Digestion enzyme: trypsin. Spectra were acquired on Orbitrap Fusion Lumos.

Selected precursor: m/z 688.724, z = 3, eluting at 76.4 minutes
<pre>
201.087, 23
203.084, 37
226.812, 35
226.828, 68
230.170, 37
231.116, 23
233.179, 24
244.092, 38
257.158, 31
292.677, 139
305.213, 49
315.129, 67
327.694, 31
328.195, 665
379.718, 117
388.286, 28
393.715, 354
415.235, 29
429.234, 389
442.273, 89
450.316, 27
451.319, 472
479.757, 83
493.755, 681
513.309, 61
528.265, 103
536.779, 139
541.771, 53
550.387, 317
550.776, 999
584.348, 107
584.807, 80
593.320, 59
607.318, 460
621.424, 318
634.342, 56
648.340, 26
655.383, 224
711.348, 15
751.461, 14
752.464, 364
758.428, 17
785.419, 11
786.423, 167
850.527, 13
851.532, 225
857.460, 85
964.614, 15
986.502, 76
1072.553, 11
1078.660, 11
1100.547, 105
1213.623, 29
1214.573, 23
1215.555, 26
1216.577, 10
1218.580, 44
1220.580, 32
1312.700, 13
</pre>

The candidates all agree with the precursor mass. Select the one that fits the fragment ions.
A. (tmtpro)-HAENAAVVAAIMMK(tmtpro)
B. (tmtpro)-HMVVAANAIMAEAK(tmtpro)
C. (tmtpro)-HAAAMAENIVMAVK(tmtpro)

Which one? C, (tmtpro)-HAAAMAENIVMAVK(tmtpro). Series b and y, matched ions: 4 for A, 2 for B and 25 for C.

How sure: 99%
Labelled peaks: y(1) 451.319 | y(2) 550.387 | y(3) 621.424 | y(4) 752.464 | y(5) 851.532 | y(6) 964.614 | y(7) 1078.660 | b(1) 442.273 | b(2) 513.309 | b(2)++ 257.158 | b(3) 584.348 | b(3)++ 292.677 | b(4) 655.383 | b(4)++ 328.195 | b(5) 786.423 | b(5)++ 393.715 | b(6) 857.460 | b(6)++ 429.234 | b(7) 986.502 | b(7)++ 493.755 | b(8) 1100.547 | b(8)++ 550.776 | b(9) 1213.623 | b(9)++ 607.318 | b(10) 1312.700 | b(8)-H2O++ 541.771 | b(10)-NH3++ 648.340 | a(5) 758.428 | a(8) 1072.553 | AE internal 201.087 | AM internal 203.084 | VM internal 231.116 | EN internal 244.092 | AEN internal 315.129 | IVMA internal 415.235 | intact tag 305.213